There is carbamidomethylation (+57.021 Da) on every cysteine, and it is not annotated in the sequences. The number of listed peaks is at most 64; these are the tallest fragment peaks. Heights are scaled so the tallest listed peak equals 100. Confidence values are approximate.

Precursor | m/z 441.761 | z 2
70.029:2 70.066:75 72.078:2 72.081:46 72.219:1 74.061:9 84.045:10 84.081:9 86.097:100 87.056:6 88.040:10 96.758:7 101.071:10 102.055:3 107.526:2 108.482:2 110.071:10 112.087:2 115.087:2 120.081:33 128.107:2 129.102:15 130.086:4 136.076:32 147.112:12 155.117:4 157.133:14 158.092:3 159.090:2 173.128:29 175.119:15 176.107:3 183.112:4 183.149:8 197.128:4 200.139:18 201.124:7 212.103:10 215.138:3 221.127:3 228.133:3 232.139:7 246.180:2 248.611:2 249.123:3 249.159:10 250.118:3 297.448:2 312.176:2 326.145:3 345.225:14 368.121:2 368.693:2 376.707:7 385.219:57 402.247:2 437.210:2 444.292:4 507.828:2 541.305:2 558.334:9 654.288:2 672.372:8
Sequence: LPNNVLGR
Probability correct: 0.99
Elemental formula: C38H67N13O11 | Calculated monoisotopic mass: 881.5083 Da | Matched intensity: 55% | Bonds covered: 7 of 7 | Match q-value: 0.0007 | Source protein: Uncharacterized protein (TRIADDRAFT_56433, B3RY44) | Neutral mass: 881.507 Da | Order not shown by the fragments: none
Annotated peaks: 70.066 is immonium P; 72.081 is immonium V; 86.097 is immonium L/I; 87.056 is immonium N; 112.087 is immonium R-NH3; 158.092 is y1-NH3; 175.119 is y1; 183.149 is a2; 212.103 is int PN; 232.139 is y2; 326.145 is int PNN; 345.225 is y3; 376.707 is y7-NH3^2; 385.219 is y7^2; 444.292 is y4; 541.305 is y5-NH3; 558.334 is y5; 672.372 is y6

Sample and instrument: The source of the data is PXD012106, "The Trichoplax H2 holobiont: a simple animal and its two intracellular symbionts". This one is from Trichoplax sp. H2. Recorded for this sample: material: whole animals. The peptides come from proteins digested with trypsin. Mass spectrometer: Q Exactive. Fragmentation method: HCD.